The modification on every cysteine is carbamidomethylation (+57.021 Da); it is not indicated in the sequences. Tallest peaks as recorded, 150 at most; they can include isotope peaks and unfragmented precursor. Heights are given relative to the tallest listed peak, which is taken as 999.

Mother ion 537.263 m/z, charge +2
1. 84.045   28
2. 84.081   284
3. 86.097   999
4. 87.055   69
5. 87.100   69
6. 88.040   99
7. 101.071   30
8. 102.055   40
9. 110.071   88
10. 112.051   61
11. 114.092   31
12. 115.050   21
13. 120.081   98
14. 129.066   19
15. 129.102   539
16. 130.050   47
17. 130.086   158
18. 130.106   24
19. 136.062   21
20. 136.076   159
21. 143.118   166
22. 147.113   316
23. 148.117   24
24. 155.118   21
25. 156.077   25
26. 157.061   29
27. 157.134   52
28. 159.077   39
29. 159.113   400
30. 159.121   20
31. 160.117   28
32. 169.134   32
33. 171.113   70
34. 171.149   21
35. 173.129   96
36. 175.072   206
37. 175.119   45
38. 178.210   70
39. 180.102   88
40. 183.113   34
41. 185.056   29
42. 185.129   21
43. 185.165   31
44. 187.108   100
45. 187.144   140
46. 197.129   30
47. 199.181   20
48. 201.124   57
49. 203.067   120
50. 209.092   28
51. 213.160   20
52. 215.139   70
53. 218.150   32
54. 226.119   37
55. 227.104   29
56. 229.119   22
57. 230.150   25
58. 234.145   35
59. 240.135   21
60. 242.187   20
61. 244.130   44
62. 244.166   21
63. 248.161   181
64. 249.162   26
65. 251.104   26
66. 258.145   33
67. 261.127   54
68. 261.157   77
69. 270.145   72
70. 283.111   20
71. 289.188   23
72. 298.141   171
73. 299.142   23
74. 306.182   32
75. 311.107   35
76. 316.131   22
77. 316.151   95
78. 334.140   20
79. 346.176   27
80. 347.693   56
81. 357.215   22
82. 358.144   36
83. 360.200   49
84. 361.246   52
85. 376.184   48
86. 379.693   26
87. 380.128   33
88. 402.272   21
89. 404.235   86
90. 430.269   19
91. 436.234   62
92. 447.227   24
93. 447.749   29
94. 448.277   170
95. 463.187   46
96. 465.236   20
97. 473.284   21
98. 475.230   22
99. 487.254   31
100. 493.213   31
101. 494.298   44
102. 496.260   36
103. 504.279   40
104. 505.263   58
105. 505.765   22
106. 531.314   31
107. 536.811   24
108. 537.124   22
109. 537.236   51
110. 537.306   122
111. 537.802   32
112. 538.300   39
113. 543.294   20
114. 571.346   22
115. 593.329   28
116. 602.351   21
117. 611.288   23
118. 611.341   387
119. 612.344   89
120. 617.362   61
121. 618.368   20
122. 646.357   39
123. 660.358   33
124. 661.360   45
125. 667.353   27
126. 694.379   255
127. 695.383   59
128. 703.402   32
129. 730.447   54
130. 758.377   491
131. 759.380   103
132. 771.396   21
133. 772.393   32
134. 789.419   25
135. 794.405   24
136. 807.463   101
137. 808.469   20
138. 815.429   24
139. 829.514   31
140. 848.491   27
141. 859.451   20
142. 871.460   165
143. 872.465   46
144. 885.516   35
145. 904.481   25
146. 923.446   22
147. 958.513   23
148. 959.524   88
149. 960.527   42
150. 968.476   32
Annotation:
84.081,imm(K-NH3)
86.097,imm(L/I)
87.100,imm(L/I)+i
88.040,a1
129.102,y1-H2O
130.086,y1-NH3
130.106,y1-H2O+i
136.076,imm(Y)
147.113,y1
148.117,y1+i
173.129,int. SL-CO
175.072,a2
183.113,int. SL-H2O
185.056,b2-H2O
187.144,int. LT-CO
197.129,int. LT-H2O
201.124,int. SL
203.067,b2
215.139,int. LT
230.150,y2-H2O
248.161,y2
249.162,y2+i
251.104,int. YS
261.127,int. LM(ox)
283.111,int. M(ox)Y-CO
298.141,b3-H2O
299.142,b3-H2O+i
311.107,int. M(ox)Y
316.151,b3
347.693,y6-CH4SO²⁺
361.246,y3
379.693,y6²⁺
404.235,y7-CH4SO²⁺
430.269,y4-H2O
436.234,y7²⁺
448.277,y4
463.187,b4
465.236,int. YSLT
505.263,p-CH4SO²⁺
505.765,p-CH4SO²⁺+i
593.329,y5-H2O
611.341,y5
612.344,y5+i
694.379,y6-CH4SO
695.383,y6-CH4SO+i
758.377,y6
759.380,y6+i
807.463,y7-CH4SO
808.469,y7-CH4SO+i
871.460,y7
872.465,y7+i
Match: DSLM(ox)YSLTK
Est. probability: 0.99
Competing matches: none found
Calculated monoisotopic mass: 1072.5111 Da
Bonds covered: 7 of 8
Order not fixed by the main ion series: D1-S2

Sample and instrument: The sample is from Borreliella burgdorferi. Recorded for this sample: run type: fraction series; strain: B31-5A4; extract: total proteome, high pH reversed-phase fractionation; fraction: fraction 2.